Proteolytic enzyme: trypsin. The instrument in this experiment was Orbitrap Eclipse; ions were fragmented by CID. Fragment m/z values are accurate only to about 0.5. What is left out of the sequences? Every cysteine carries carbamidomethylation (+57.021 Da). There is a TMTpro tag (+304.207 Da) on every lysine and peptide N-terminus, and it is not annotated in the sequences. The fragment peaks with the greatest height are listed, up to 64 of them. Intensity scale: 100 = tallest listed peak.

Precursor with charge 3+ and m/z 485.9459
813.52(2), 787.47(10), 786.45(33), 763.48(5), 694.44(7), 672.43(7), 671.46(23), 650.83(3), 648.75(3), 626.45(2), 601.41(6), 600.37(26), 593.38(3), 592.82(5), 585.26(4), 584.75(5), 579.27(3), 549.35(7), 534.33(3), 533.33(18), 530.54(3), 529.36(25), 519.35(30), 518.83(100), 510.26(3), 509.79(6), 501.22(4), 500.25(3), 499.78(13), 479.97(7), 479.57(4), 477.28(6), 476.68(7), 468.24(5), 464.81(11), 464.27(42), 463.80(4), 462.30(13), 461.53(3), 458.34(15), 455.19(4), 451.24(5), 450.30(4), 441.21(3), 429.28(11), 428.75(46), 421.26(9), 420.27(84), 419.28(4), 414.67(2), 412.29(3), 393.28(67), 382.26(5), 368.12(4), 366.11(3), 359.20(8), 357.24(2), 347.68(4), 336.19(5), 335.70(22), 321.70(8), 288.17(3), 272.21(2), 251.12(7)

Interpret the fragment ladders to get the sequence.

The precursor ion (m/z 485.9459, charge 3+) has a neutral mass of 1454.816 Da.

Starting from water plus a proton (19.018), the y series reads from the C-terminus:
y2 288.17: +269.15 = a gap that may be L/I + R (this step gives no order)
y3 359.20: +71.03 = A
y4 458.34: +99.14 = V
y5 529.36: +71.02 = A
y6 600.37: +71.01 = A
y7 671.46: +71.09 = A
y8 786.45: +114.99 = D
Last y -> MH+ (whole peptide): 669.37 = an open gap

In the b series, reading runs from the N-terminus and begins at a proton (1.007):
b1 420.27: +419.26 = D with the terminal +304.21
b2 533.33: +113.06 = L/I

Between the cleavages of b 533.33 and y 786.45, by the precursor mass: 137.05 = H

Partial sequence: DLHDAAAVA[269.15 Da]. Read L as L or I.

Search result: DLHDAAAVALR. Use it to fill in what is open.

269.15 = LR (calculated 269.185)
The whole peptide comes to 1454.817 Da, against 1454.816 measured.

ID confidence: 99%
What each peak is:
y_2	288.17
b_3++	335.70
y_3	359.20
b_4++	393.28
b_1	420.27
b_1 iso1	421.26
b_5++	428.75
y_4	458.34
y_9++	462.30
b_6++	464.27
b_7++	499.78
y_10++	518.83
y_5	529.36
y_5 iso1	530.54
b_2	533.33
b_2 iso1	534.33
b_8++	549.35
y_6	600.37
y_6 iso1	601.41
y_7	671.46
y_7 iso1	672.43
y_8	786.45
y_8 iso1	787.47